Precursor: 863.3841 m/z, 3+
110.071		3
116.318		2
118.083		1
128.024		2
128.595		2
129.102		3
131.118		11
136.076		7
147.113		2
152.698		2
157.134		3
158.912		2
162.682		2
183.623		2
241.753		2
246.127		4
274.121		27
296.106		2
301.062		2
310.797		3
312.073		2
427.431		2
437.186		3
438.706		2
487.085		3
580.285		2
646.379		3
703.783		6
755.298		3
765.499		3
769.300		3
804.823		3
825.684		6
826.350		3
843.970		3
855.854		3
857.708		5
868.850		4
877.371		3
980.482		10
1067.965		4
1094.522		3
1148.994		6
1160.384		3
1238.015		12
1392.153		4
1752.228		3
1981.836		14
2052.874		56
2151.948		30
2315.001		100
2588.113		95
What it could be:
* LC[Carbamidomethyl]YVALDFEQEMATAASSSSLEK with a potassium ion in place of a proton (+37.956 Da); the site is not settled, probability 0.40
* anything else, probability 0.60
Explained peaks:
- y1-H2O, 129.102
- imm Y, 136.076
- y1, 147.113
- a2, 246.127
- b2, 274.121
- b3, 437.186
- y22+++, 825.684
- p-NH3+++, 857.708
- y16-NH3++, 868.850
- y16++, 877.371
- y10, 980.482
- y20-NH3++, 1067.965
- y21-H2O++, 1148.994
- y22++, 1238.015
- y18, 1981.836
- y19, 2052.874
- y20, 2151.948
- y21, 2315.001
- p, 2588.113

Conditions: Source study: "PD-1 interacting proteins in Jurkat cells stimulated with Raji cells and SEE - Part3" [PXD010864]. Origin (species): Homo sapiens. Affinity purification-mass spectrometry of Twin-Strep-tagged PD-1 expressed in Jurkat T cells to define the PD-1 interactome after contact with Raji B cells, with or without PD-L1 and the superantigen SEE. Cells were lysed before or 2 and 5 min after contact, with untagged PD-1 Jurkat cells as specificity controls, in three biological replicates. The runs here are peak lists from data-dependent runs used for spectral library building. The sample: strain: Jurkat T cells with Raji B cells; material: cell lysate; extract: Strep-Tactin affinity purification of PD-1 complexes. Protease: trypsin. The experiment used Orbitrap Fusion Lumos as its mass spectrometer. Multiply charged fragments may be listed at their singly charged m/z, since the data were charge-deconvoluted.